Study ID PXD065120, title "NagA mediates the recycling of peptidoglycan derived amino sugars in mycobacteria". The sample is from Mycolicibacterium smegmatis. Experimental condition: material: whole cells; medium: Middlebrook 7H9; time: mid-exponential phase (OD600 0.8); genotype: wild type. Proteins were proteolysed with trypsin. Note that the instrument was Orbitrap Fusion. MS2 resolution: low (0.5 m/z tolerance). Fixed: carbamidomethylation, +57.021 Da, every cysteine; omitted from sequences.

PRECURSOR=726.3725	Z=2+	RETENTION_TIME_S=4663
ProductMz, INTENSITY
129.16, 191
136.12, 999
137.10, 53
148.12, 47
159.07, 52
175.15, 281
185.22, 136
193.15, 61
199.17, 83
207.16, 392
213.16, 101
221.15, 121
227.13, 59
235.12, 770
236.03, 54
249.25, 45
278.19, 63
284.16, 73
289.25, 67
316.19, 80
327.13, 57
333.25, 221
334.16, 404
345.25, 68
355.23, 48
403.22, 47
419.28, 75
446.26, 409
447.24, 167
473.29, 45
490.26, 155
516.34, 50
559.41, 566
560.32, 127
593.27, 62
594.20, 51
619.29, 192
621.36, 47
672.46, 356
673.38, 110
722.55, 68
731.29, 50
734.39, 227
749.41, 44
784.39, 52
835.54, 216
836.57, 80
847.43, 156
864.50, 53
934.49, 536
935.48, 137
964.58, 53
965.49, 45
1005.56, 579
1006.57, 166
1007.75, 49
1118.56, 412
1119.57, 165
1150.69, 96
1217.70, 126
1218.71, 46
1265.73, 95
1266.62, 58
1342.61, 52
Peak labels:
mz,ion
136.12,imm. Y
175.15,y1+
207.16,a2+
235.12,b2+
316.19,b3-H2O+
334.16,b3+
403.22,y3+
419.28,a4+
447.24,b4+
473.29,y4-NH3+
490.26,y4+
619.29,y5+
734.39,y6+
847.43,y7+
934.49,y8+
935.48,y8+ M+1
1005.56,y9+
1006.57,y9+ M+1
1118.56,y10+
1119.57,y10+ M+1
1217.70,y11+
1218.71,y11+ M+1
Candidate: AYVLASLDESLDR
Estimated confidence: 99%
Matched intensity: 58%; Cleavages seen: 10 of 12; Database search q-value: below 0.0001; Protein match: Oxidoreductase, aldo/keto reductase family (MSMEI_6564, I7FNY1); Species: Mycolicibacterium smegmatis; Precursor neutral mass: 1450.730 Da; Order not fixed by the main ion series: A1-Y2, L11-D12